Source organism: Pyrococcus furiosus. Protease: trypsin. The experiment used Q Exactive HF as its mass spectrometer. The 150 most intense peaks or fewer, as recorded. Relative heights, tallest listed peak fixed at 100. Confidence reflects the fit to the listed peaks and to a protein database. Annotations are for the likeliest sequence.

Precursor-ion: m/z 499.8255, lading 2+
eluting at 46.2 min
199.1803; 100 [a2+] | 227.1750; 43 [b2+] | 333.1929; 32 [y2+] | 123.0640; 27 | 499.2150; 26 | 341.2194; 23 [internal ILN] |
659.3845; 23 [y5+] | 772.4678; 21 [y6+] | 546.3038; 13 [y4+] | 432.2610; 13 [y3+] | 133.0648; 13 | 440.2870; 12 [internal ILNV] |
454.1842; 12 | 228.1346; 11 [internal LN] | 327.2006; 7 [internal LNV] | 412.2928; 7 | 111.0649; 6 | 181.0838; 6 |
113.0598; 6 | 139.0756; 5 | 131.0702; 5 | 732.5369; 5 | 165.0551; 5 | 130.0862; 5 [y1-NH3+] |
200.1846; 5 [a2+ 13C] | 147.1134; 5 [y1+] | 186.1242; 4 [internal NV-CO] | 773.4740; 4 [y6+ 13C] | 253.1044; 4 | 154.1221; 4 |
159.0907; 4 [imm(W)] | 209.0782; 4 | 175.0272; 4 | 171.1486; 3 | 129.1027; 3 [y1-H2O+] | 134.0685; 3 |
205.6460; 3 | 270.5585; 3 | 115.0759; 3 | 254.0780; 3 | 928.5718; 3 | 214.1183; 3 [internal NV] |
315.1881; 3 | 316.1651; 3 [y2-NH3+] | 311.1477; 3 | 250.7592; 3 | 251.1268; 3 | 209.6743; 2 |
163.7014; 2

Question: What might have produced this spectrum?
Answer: LLILNVWK, firm

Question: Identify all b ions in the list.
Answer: b2.

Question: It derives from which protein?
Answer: Probable Brix domain-containing ribosomal biogenesis protein (PF2010, Q8TZI2), residues 53 to 60.

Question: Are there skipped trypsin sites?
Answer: No missed cleavages.